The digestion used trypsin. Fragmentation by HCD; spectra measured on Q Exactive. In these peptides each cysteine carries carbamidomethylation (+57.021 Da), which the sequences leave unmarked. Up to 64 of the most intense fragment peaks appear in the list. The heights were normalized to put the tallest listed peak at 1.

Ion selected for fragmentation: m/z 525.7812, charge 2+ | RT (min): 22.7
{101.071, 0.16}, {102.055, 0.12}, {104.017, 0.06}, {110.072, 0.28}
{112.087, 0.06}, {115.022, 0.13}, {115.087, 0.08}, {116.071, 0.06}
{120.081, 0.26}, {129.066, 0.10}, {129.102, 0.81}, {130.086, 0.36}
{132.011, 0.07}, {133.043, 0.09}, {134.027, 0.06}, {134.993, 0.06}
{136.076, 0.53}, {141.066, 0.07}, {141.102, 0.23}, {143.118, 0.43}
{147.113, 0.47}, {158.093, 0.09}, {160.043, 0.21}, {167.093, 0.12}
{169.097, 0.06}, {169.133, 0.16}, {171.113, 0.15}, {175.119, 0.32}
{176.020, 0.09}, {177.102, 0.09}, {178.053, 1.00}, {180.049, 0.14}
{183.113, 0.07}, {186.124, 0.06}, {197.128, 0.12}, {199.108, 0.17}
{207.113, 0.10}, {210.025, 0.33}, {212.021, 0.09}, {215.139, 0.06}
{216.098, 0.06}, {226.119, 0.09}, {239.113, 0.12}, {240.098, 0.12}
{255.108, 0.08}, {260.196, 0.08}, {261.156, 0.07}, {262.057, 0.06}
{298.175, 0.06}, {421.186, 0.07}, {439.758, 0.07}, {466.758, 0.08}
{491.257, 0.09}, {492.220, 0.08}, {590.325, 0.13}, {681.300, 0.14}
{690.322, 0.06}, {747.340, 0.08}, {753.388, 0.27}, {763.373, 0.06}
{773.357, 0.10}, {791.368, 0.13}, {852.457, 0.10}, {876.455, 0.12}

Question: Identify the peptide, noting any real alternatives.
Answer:
1. TPVYVTSQR	99%

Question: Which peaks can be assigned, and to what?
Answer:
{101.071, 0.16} [immonium Q], {102.055, 0.12} [unknown], {104.017, 0.06} [unknown], {110.072, 0.28} [unknown]
{112.087, 0.06} [immonium R-NH3], {115.022, 0.13} [unknown], {115.087, 0.08} [unknown], {116.071, 0.06} [unknown]
{120.081, 0.26} [unknown], {129.066, 0.10} [unknown], {129.102, 0.81} [unknown], {130.086, 0.36} [unknown]
{132.011, 0.07} [unknown], {133.043, 0.09} [unknown], {134.027, 0.06} [unknown], {134.993, 0.06} [unknown]
{136.076, 0.53} [immonium Y], {141.066, 0.07} [unknown], {141.102, 0.23} [unknown], {143.118, 0.43} [unknown]
{147.113, 0.47} [unknown], {158.093, 0.09} [y1-NH3], {160.043, 0.21} [unknown], {167.093, 0.12} [unknown]
{169.097, 0.06} [unknown], {169.133, 0.16} [unknown], {171.113, 0.15} [a2], {175.119, 0.32} [y1]
{176.020, 0.09} [unknown], {177.102, 0.09} [unknown], {178.053, 1.00} [unknown], {180.049, 0.14} [unknown]
{183.113, 0.07} [unknown], {186.124, 0.06} [unknown], {197.128, 0.12} [unknown], {199.108, 0.17} [b2]
{207.113, 0.10} [unknown], {210.025, 0.33} [unknown], {212.021, 0.09} [unknown], {215.139, 0.06} [unknown]
{216.098, 0.06} [unknown], {226.119, 0.09} [unknown], {239.113, 0.12} [unknown], {240.098, 0.12} [unknown]
{255.108, 0.08} [unknown], {260.196, 0.08} [unknown], {261.156, 0.07} [unknown], {262.057, 0.06} [unknown]
{298.175, 0.06} [b3], {421.186, 0.07} [unknown], {439.758, 0.07} [unknown], {466.758, 0.08} [unknown]
{491.257, 0.09} [y4], {492.220, 0.08} [unknown], {590.325, 0.13} [y5], {681.300, 0.14} [unknown]
{690.322, 0.06} [unknown], {747.340, 0.08} [unknown], {753.388, 0.27} [y6], {763.373, 0.06} [unknown]
{773.357, 0.10} [unknown], {791.368, 0.13} [unknown], {852.457, 0.10} [y7], {876.455, 0.12} [unknown]

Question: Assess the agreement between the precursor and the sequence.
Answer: Against the calculated m/z of 525.7826, the error is -2.6 ppm.

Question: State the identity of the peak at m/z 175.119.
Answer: That peak, m/z 175.119, is y1: the last residue (R), charge 1+.

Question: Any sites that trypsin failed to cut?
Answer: No site was missed.